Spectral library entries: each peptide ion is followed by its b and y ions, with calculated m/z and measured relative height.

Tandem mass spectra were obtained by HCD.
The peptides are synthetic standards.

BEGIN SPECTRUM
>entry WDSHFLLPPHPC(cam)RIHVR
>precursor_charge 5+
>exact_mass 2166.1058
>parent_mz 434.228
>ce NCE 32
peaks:
mass=175.119, height=16 (y(1)); mass=274.187, height=3 (y(2)); mass=313.176, height=13 (y(7)^3); mass=340.719, height=1 (y(5)^2); mass=358.863, height=8 (y(8)^3); mass=391.214, height=8 (y(9)^3); mass=411.246, height=3 (y(3)); mass=420.735, height=9 (y(6)^2)
mass=423.565, height=32 (y(10)^3); mass=450.224, height=1 (b(7)^2); mass=469.261, height=100 (y(7)^2); mass=498.751, height=1 (b(8)^2); mass=524.330, height=4 (y(4)); mass=526.204, height=1 (b(4)); mass=537.791, height=18 (y(8)^2); mass=547.977, height=1 (y(13)^3)
mass=586.317, height=46 (y(9)^2); mass=634.843, height=39 (y(10)^2); mass=664.333, height=2 (b(11)^2); mass=673.273, height=1 (b(5)); mass=691.385, height=6 (y(11)^2); mass=747.927, height=2 (y(12)^2); mass=786.357, height=1 (b(6)); mass=899.441, height=1 (b(7))
mass=937.515, height=2 (y(7))
END SPECTRUM

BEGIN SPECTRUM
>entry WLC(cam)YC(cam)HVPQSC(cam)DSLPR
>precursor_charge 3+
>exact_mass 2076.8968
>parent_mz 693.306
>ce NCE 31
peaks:
mass=175.119, height=1 (y(1)); mass=272.172, height=59 (y(2)); mass=300.171, height=14 (b(2)); mass=374.176, height=1 (y(6)^2); mass=385.256, height=2 (y(3)); mass=460.201, height=5 (b(3)); mass=460.681, height=4 (b(6)^2); mass=472.288, height=16 (y(4))
mass=510.215, height=1 (b(7)^2); mass=530.248, height=36 (y(9)^2); mass=579.782, height=2 (y(10)^2); mass=587.315, height=7 (y(5)); mass=648.312, height=2 (y(11)^2); mass=728.327, height=5 (y(12)^2); mass=747.345, height=7 (y(6)); mass=809.859, height=8 (y(13)^2)
mass=834.377, height=24 (y(7)); mass=889.874, height=41 (y(14)^2); mass=920.354, height=4 (b(6)); mass=946.416, height=19 (y(15)^2); mass=962.436, height=7 (y(8)); mass=1019.423, height=5 (b(7)); mass=1059.489, height=100 (y(9)); mass=1158.557, height=9 (y(10))
mass=1295.616, height=3 (y(11))
END SPECTRUM

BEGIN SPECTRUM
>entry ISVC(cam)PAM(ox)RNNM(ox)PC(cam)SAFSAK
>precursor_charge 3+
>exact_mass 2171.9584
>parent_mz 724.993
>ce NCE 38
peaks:
mass=147.113, height=77 (y(1)); mass=201.123, height=98 (b(2)); mass=218.150, height=63 (y(2)); mass=300.192, height=6 (b(3)); mass=305.182, height=100 (y(3)); mass=434.205, height=4 (y(8)^2); mass=452.250, height=62 (y(4)); mass=523.287, height=30 (y(5))
mass=610.320, height=31 (y(6)); mass=702.315, height=5 (b(12)^2); mass=770.350, height=11 (y(7)); mass=773.334, height=5 (y(13)^2); mass=808.853, height=5 (y(14)^2); mass=857.379, height=19 (y(15)^2); mass=867.403, height=76 (y(8)); mass=937.394, height=15 (y(16)^2)
mass=1030.444, height=28 (y(18)^2)
END SPECTRUM

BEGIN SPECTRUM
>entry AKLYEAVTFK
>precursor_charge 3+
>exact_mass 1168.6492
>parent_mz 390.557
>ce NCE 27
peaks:
mass=147.113, height=74 (y(1)); mass=198.118, height=4 (y(3)^2); mass=200.139, height=15 (b(2)); mass=247.652, height=7 (y(4)^2); mass=294.181, height=45 (y(2)); mass=303.168, height=12 (b(5)^2); mass=313.223, height=5 (b(3)); mass=338.687, height=4 (b(6)^2)
mass=395.229, height=100 (y(3)); mass=476.287, height=25 (b(4)); mass=494.297, height=46 (y(4)); mass=549.813, height=4 (y(9)^2); mass=565.334, height=35 (y(5)); mass=605.329, height=27 (b(5)); mass=676.366, height=33 (b(6)); mass=694.377, height=8 (y(6))
END SPECTRUM

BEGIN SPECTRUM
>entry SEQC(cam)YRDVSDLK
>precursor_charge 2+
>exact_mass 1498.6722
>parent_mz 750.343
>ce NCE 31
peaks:
mass=147.113, height=40 (y(1)); mass=217.082, height=10 (b(2)); mass=260.197, height=83 (y(2)); mass=345.140, height=4 (b(3)); mass=375.224, height=6 (y(3)); mass=462.256, height=9 (y(4)); mass=470.185, height=2 (b(7)^2); mass=505.171, height=2 (b(4))
mass=519.719, height=2 (b(8)^2); mass=561.324, height=12 (y(5)); mass=563.235, height=1 (b(9)^2); mass=578.277, height=1 (y(9)^2); mass=620.749, height=8 (b(10)^2); mass=642.306, height=12 (y(10)^2); mass=668.234, height=1 (b(5)); mass=676.351, height=2 (y(6))
mass=677.291, height=1 (b(11)^2); mass=706.827, height=2 (y(11)^2); mass=824.336, height=4 (b(6)); mass=832.452, height=3 (y(7)); mass=939.362, height=17 (b(7)); mass=995.516, height=3 (y(8)); mass=1038.431, height=6 (b(8)); mass=1125.463, height=6 (b(9))
mass=1155.546, height=6 (y(9)); mass=1240.490, height=100 (b(10)); mass=1283.605, height=3 (y(10)); mass=1353.574, height=16 (b(11))
END SPECTRUM

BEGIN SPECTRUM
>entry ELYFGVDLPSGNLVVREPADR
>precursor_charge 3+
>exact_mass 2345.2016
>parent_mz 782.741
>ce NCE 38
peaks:
mass=175.119, height=86 (y(1)); mass=181.095, height=1 (y(3)^2); mass=243.134, height=62 (b(2)); mass=290.146, height=2 (y(2)); mass=361.183, height=4 (y(3)); mass=372.193, height=2 (y(6)^2); mass=406.197, height=9 (b(3)); mass=421.728, height=2 (y(7)^2)
mass=458.236, height=56 (y(4)); mass=471.262, height=3 (y(8)^2); mass=527.804, height=3 (y(9)^2); mass=553.266, height=1 (b(4)); mass=584.825, height=2 (y(10)^2); mass=587.278, height=10 (y(5)); mass=613.336, height=6 (y(11)^2); mass=656.852, height=7 (y(12)^2)
mass=705.378, height=81 (y(13)^2); mass=743.379, height=1 (y(6)); mass=761.920, height=100 (y(14)^2); mass=819.434, height=31 (y(15)^2); mass=842.448, height=1 (y(7)); mass=868.968, height=6 (y(16)^2); mass=880.473, height=3 (b(16)^2); mass=897.479, height=38 (y(17)^2)
mass=971.013, height=16 (y(18)^2); mass=1052.545, height=6 (y(19)^2); mass=1312.697, height=1 (y(12)); mass=1409.750, height=1 (y(13)); mass=1637.861, height=1 (y(15))
END SPECTRUM